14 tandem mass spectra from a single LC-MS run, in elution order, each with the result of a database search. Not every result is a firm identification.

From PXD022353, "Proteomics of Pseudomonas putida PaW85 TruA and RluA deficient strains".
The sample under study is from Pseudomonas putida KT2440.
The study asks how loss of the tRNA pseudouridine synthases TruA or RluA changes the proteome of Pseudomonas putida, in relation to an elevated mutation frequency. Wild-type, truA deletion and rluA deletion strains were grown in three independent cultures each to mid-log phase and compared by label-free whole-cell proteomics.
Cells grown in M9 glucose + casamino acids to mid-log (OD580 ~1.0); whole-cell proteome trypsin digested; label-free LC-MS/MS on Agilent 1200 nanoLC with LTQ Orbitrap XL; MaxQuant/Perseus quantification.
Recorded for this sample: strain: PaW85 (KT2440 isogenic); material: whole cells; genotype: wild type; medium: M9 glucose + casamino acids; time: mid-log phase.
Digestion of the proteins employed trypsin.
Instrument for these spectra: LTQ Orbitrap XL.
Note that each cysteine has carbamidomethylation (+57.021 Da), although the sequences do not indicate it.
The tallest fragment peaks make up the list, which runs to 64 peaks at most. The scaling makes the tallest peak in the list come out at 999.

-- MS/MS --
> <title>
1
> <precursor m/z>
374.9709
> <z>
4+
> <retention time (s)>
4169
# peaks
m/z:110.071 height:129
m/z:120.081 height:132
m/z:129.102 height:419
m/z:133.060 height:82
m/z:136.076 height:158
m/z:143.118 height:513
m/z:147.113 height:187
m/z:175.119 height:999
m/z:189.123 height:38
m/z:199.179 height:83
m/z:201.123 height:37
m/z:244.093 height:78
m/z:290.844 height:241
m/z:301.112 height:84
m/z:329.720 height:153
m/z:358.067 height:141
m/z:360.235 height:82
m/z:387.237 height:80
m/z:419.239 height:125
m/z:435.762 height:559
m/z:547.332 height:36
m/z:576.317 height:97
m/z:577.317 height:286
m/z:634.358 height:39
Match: IINGEVPDGLKGKR as its M+1 isotope, 0.90
Bond coverage: 5 of 13
Protein match: Chaperone protein ClpB (clpB, Q88Q71)
Ion assignments:
175.119 y1
435.762 y8^2
290.844 y8^3
329.720 y6^2
301.112 internal NGE
199.179 a2
360.235 y3
387.237 y7^2

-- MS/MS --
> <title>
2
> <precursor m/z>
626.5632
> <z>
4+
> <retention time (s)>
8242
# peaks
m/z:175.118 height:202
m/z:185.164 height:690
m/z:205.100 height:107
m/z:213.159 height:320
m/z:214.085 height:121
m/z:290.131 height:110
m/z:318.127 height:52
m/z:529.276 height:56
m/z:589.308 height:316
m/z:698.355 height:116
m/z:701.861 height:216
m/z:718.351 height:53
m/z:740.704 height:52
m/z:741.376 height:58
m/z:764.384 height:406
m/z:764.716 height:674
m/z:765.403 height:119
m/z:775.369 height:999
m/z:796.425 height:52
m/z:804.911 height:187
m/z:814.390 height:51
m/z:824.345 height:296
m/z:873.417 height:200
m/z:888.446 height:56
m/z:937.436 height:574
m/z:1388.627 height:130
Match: M[+15.9949]WKVPVTQKPDQCLGEWIDR as its M+1 isotope, 0.90
Bond coverage: 6 of 19
Protein match: Glyceraldehyde-3-phosphate dehydrogenase (gapB, Q88KZ0)
Ion assignments:
775.369 y6
589.308 y4
175.118 y1
873.417 y14^2
1388.627 y11
718.351 y5

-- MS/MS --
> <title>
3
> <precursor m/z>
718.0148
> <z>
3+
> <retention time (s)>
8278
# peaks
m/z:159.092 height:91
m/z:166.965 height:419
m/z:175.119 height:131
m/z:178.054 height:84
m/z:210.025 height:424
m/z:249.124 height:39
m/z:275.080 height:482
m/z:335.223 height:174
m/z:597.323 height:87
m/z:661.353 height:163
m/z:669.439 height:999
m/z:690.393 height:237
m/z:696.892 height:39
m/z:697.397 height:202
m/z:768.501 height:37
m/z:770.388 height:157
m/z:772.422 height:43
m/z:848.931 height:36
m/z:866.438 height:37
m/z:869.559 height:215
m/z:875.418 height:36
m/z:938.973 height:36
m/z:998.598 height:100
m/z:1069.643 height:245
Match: GGCYQSDWQAETVPVIGKR as its M+1 isotope, 0.90
Bond coverage: 7 of 18
Protein match: Lipoprotein (PP_4962, Q88D65)
Ion assignments:
669.439 y6
275.080 b3
1069.643 y10
869.559 y8
335.223 y6^2
175.119 y1
998.598 y9
159.092 imm(W)
768.501 y7
938.973 y16^2
848.931 y15-NH3^2

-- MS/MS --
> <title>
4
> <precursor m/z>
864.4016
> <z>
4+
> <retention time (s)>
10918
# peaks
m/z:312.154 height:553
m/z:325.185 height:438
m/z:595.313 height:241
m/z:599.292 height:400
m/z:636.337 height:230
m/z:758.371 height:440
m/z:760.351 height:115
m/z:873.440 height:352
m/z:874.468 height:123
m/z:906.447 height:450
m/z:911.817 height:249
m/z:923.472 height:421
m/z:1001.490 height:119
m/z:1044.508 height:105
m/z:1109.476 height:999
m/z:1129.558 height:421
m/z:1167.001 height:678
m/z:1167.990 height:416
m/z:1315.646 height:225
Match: IANNWPLNPVDPSSMYGGTDKGYTDYPTYKS as its M+3 isotope, 0.60
Ion assignments:
1109.476 y20^2
1167.001 y21^2
312.154 internal PVD
906.447 b8-NH3
758.371 y6
325.185 internal PLN
923.472 b8
599.292 b5
595.313 y5
636.337 internal PLNPVD

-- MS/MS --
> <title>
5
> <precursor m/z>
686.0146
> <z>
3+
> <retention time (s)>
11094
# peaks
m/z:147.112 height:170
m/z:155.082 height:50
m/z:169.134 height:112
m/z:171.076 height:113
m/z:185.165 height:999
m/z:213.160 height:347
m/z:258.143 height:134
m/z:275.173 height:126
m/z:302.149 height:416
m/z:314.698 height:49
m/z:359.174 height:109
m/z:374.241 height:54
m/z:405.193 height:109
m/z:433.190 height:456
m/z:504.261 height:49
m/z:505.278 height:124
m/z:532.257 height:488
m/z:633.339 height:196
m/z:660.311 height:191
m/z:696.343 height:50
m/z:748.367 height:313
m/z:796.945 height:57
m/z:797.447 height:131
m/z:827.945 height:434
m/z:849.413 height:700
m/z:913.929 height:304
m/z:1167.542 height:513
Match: VIPGFM[+15.9949]VQGGGFTDQMVQK as its M+1 isotope, 0.90
Bond coverage: 9 of 18
Protein match: Peptidyl-prolyl cis-trans isomerase (ppiA, Q88EC5)
Ion assignments:
185.165 a2
849.413 y7
1167.542 y11
302.149 internal PGF
213.160 b2
748.367 y6
633.339 y5
147.112 y1
258.143 y2-NH3
275.173 y2
505.278 y4
359.174 internal QMV
374.241 y3
155.082 internal PG

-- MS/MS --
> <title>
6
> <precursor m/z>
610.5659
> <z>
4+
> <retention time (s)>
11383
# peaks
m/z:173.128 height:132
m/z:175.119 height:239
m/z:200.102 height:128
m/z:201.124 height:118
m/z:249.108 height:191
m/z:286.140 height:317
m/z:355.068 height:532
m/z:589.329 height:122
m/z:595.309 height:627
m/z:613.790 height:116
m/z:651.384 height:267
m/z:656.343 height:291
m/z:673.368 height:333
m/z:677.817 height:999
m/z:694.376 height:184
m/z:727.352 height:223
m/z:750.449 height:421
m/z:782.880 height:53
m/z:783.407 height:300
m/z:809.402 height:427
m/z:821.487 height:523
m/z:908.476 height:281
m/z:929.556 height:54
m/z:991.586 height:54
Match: QVAFNLLAQVGAADEQGHTALER as its M+1 isotope, 0.90
Bond coverage: 7 of 22
Ion assignments:
677.817 y13^2
673.368 b6
783.407 y7
656.343 b6-NH3
175.119 y1
727.352 y14^2
200.102 internal GAA
589.329 y5
613.790 y11^2

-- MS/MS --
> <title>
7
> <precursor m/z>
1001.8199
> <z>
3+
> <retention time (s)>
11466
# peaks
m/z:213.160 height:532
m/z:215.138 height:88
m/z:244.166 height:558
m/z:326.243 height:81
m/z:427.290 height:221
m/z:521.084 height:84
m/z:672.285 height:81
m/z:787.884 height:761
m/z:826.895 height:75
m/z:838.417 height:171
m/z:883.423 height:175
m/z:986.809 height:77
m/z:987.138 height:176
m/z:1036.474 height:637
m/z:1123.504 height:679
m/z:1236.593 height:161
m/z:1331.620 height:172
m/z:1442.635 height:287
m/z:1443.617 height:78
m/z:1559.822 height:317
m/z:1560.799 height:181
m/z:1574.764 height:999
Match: FGIDESQEHYHVPLLISPYSYSTYR as its M+2 isotope, 0.90
Bond coverage: 6 of 24
Protein match: 5-hydroxyisourate hydrolase (pucM, Q88F14)
Ion assignments:
1123.504 y9
1036.474 y8
1559.822 y13
1442.635 b12
427.290 internal LLIS
883.423 b15^2
1236.593 y10
672.285 b11^2
826.895 b14^2

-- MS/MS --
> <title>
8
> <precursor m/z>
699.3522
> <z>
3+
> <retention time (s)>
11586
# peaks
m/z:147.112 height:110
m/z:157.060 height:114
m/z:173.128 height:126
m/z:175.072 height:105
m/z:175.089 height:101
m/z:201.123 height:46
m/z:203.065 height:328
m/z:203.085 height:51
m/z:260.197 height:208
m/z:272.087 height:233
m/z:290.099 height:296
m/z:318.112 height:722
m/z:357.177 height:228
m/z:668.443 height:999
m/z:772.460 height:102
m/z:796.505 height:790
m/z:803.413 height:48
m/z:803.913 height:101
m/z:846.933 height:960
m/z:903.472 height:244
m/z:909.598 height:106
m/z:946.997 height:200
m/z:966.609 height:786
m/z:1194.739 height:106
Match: SDSISFRPMTEADLDAVLK as its M+1 isotope, 0.90
Bond coverage: 6 of 18
Protein match: [Ribosomal protein bS18]-alanine N-acetyltransferase (rimI, Q88Q01)
Ion assignments:
846.933 y15^2
203.065 b2
290.099 b3
903.472 y16^2
272.087 b3-H2O
260.197 y2
946.997 y17^2
147.112 y1
175.072 a2
803.913 y14^2 M+1
803.413 y14^2

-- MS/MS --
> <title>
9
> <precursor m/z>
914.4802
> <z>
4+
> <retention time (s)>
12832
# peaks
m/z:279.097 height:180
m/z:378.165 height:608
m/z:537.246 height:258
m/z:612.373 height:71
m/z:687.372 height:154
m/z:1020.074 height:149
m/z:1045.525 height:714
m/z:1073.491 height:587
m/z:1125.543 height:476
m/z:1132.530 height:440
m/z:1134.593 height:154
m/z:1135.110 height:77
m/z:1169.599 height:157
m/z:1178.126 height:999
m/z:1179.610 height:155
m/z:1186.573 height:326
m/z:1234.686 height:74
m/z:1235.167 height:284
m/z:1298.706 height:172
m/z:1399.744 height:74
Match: VDGKLVDACDLISNDATLQIITPKDEEGLEIIR as its M+1 isotope, 0.90
Bond coverage: 8 of 32
Protein match: Threonine--tRNA ligase (thrS, Q88K27)
Ion assignments:
1178.126 y21^2
1073.491 b10
1186.573 b11
537.246 b10^2
1298.706 y11
1169.599 b22-H2O^2
1134.593 y20^2
1020.074 y18^2
1399.744 y12
1234.686 y22^2
612.373 b6

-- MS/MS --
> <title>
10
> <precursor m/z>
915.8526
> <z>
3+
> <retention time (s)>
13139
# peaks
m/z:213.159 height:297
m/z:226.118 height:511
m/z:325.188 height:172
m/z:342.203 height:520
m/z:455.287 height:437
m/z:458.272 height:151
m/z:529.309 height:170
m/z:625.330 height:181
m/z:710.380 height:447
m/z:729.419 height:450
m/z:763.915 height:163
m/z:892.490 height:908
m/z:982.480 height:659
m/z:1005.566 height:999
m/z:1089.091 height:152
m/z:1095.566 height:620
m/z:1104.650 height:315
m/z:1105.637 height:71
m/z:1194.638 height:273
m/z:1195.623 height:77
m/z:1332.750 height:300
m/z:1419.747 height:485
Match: VIELIKNEMGGKVDLVIYSLASPVR as its M+2 isotope, 0.90
Bond coverage: 11 of 24
Ion assignments:
1005.566 y9
892.490 y8
342.203 b3
729.419 y7
455.287 b4
1104.650 y10
1332.750 y12
213.159 b2
529.309 y5
763.915 b14^2
458.272 y4

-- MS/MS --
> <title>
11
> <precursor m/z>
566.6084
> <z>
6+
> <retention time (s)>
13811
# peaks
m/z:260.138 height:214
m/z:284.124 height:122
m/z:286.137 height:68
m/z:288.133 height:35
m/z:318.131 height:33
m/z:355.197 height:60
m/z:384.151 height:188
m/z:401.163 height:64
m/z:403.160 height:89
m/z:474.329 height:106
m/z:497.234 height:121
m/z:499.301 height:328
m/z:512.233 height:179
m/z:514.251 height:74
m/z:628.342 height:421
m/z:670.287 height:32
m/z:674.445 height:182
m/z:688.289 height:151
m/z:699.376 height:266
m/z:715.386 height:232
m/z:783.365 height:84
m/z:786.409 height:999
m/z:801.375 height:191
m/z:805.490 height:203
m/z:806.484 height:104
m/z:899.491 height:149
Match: TTDVTGNCELPEGVEMVMPGDNIQMTVTLIK as its M+2 isotope, 0.55
Ion assignments:
715.386 y13^2
805.490 y7
674.445 y6
474.329 y4
318.131 b3

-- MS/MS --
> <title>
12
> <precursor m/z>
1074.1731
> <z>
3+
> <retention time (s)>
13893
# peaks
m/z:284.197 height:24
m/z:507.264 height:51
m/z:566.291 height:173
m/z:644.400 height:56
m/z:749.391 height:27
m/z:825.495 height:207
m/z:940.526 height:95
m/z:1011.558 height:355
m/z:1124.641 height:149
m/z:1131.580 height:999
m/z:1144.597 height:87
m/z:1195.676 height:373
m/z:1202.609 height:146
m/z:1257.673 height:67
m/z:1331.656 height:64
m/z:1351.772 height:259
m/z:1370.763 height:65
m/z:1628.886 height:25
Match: AIVAGASCVM[+15.9949]MGSMFAGTEEAPGEVELFQGR as its M+2 isotope, 0.20 / AIVAGASCVMMGSM[+15.9949]FAGTEEAPGEVELFQGR as its M+2 isotope, 0.20 / AIVAGASCVMM[+15.9949]GSMFAGTEEAPGEVELFQGR as its M+2 isotope, 0.20
Positional isomers that this scan does not fully resolve.
Ion assignments (first sequence):
1131.580 y10
566.291 y10^2
1202.609 y11
1331.656 y12
507.264 y4
749.391 y6
284.197 b3

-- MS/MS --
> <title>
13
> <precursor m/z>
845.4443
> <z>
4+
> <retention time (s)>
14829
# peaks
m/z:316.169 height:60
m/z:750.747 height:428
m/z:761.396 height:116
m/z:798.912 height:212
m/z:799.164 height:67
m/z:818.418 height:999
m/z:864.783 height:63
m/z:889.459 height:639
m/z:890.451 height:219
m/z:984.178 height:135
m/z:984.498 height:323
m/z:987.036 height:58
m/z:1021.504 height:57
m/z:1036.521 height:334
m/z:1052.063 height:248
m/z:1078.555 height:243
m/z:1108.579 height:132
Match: LALQMIDHYLGDTLRETGKLAFAGGCALNVK as its M+3 isotope, 0.30 / IALQMIDHYLGDTLRETGKLAFAGGCALNVK as its M+3 isotope, 0.30
The sequence fits with Ile and with Leu.
Ion assignments (first sequence):
818.418 y8
889.459 y9
1036.521 y10
1052.063 y20-H2O^2
1078.555 b19^2
984.178 y27^3
761.396 y7

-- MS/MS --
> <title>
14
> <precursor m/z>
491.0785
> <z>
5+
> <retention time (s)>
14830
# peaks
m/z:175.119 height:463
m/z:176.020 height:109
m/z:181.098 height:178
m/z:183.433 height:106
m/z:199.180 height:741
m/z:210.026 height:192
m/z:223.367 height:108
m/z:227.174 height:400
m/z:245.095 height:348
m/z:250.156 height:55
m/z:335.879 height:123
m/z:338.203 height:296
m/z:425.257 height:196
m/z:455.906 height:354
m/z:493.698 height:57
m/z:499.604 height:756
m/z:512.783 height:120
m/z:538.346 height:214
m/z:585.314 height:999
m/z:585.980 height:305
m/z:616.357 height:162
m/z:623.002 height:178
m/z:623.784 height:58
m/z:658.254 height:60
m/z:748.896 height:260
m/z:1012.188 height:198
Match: ILLPM[+15.9949]ISGIHELEEALHLIHR as its M+1 isotope, 0.90
Bond coverage: 8 of 20
Protein match: phosphoenolpyruvate--protein phosphotransferase (ptsP, Q88CN5)
Ion assignments:
585.314 y15^3
499.604 y12^3
199.180 a2
175.119 y1
227.174 b2
245.095 internal PM[+15.9949]
338.203 y5^2
748.896 y12^2
538.346 y4
425.257 y3
623.002 y16^3